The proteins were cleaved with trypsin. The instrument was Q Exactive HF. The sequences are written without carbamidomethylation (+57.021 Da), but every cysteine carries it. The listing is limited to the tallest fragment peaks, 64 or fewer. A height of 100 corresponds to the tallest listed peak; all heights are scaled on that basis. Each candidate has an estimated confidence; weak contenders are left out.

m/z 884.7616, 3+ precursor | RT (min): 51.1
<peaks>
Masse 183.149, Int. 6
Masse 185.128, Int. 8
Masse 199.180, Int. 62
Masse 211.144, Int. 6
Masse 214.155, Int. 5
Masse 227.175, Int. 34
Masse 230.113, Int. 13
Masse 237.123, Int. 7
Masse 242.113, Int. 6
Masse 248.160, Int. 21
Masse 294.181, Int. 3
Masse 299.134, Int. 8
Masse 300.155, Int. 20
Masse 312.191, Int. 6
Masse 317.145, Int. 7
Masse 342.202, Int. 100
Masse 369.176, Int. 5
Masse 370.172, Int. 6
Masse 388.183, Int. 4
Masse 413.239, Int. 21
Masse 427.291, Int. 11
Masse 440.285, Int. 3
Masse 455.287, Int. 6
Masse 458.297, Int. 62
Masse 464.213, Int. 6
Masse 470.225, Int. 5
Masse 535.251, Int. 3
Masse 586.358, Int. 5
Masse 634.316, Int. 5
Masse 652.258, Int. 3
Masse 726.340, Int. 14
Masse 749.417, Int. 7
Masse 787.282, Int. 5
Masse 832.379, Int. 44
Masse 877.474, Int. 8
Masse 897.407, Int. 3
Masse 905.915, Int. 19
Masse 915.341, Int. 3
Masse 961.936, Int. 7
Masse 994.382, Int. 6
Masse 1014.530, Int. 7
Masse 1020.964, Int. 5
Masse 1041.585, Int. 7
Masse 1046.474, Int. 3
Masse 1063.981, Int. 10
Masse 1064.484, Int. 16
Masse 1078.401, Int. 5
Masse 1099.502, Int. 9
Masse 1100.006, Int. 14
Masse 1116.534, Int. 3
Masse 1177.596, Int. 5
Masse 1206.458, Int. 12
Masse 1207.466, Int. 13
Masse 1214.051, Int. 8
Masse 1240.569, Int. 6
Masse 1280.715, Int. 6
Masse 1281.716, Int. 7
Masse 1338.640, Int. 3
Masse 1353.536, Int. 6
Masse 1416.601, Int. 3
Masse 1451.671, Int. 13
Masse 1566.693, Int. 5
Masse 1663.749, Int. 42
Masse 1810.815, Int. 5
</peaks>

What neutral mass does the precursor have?
2651.263 Da, the result of (m/z minus 1.00728) times 3.

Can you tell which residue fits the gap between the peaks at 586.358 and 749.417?
The difference is 163.059, which corresponds to tyrosine (Y), residue mass 163.063.

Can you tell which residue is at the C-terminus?
Lysine (K)

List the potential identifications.
IIDIASTQFPDGGCYHQYQPLTK
Confidence: 99%

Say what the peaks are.
internal PL-28 at 183.149 | internal IA at 185.128 | a2 at 199.180 | internal PL at 211.144 | b2 at 227.175 | internal TQ at 230.113 | y2 at 248.160 | internal PLT-18 at 294.181 | internal STQ-18 at 299.134 | internal DIA at 300.155 | internal PLT at 312.191 | internal STQ at 317.145 | b3 at 342.202 | internal ASTQ at 388.183 | internal IDIA at 413.239 | a4 at 427.291 | y4-18 at 440.285 | b4 at 455.287 | y4 at 458.297 | internal STQF at 464.213 | y5 at 586.358 | y12(2+) at 726.340 | y6 at 749.417 | y14(2+) at 832.379 | y7 at 877.474 | y15-17(2+) at 897.407 | y15(2+) at 905.915 | y8 at 1014.530 | y18(2+) at 1063.981 | y18(2+) isotope at 1064.484 | y19(2+) at 1099.502 | y19(2+) isotope at 1100.006 | y9 at 1177.596 | y12 at 1451.671 | y13 at 1566.693 | y14 at 1663.749 | y15 at 1810.815

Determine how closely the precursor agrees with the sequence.
Calculation gives m/z 884.7636, hence an error of -2.3 ppm.